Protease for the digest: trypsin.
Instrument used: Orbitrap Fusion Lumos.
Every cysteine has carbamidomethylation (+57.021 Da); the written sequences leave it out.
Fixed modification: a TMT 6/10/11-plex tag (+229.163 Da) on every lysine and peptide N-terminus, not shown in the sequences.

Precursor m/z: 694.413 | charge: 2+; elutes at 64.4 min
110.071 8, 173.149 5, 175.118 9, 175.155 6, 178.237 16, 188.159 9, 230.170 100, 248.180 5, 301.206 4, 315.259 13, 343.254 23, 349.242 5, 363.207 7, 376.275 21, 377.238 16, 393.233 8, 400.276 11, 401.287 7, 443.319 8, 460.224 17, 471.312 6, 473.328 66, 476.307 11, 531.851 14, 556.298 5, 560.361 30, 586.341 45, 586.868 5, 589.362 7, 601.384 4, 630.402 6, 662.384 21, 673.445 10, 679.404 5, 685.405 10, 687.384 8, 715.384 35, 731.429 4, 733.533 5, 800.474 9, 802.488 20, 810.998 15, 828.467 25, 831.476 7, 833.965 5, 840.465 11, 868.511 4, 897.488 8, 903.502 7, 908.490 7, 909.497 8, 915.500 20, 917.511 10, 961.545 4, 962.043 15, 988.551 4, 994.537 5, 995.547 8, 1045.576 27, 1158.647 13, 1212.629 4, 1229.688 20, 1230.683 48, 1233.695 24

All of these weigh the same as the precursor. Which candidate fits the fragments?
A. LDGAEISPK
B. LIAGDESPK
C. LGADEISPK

Choose C, LGADEISPK.

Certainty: 0.99
Interpreted peaks:
376.275 y1
473.328 y2
560.361 y3
673.445 y4
802.488 y5
917.511 y6
988.551 y7
1045.576 y8
343.254 b1
400.276 b2
471.312 b3
586.341 b4
715.384 b5
828.467 b6
915.500 b7
393.233 y5-17^2
897.488 b7-18
994.537 b8-18
315.259 a1
443.319 a3
687.384 a5
800.474 a6
685.405 parent-18^2
230.170 cleaved tag